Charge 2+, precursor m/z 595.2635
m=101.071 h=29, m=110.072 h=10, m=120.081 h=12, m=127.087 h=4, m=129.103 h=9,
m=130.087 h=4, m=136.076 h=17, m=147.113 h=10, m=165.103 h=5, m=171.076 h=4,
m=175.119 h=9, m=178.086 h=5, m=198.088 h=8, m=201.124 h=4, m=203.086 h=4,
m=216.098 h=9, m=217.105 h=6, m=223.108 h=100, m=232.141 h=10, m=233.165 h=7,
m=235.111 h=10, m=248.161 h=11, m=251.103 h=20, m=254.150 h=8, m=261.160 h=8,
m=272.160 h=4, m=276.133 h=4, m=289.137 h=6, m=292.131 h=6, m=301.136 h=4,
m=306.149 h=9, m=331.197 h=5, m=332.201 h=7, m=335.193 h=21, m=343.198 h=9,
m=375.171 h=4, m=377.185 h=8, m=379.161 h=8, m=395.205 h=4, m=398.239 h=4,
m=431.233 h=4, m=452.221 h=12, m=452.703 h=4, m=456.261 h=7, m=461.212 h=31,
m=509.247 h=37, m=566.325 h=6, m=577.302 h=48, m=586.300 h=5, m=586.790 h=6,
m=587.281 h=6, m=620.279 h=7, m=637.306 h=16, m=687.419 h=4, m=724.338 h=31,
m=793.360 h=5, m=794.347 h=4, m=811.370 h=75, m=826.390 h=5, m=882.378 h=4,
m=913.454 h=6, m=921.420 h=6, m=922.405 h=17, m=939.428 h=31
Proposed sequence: SYQSSQGGYGR
P(correct): 0.90
Modifications: none | Calculated mass: 1188.5160 Da | Mass error: -3.0 ppm | Share of listed intensity explained: 61% | Backbone bonds with an ion: 9 of 10 | Species: Homo sapiens | Precursor neutral mass: 1188.512 Da | Stretches of unproven order: S1-Y2
Interpreted peaks: imm Q = 101.071 | imm Y = 136.076 | y1 = 175.119 | internal QS-H2O = 198.088 | internal QS = 216.098 | a2 = 223.108 | y2 = 232.141 | b2 = 251.103 | internal YQ = 292.131 | b3 = 379.161 | y3 = 395.205 | y4 = 452.221 | y9-H2O 2+ = 461.212 | y5 = 509.247 | y6-NH3 = 620.279 | y6 = 637.306 | y7 = 724.338 | y8-H2O = 793.360 | y8-NH3 = 794.347 | y8 = 811.370 | y9-H2O = 921.420 | y9-NH3 = 922.405 | y9 = 939.428

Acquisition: Organism: Homo sapiens. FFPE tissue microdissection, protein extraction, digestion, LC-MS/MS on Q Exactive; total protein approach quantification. Sample conditions: material: colorectal tissue, microdissected cells (FFPE); clinical group: adenoma. Method used for fragmentation: HCD.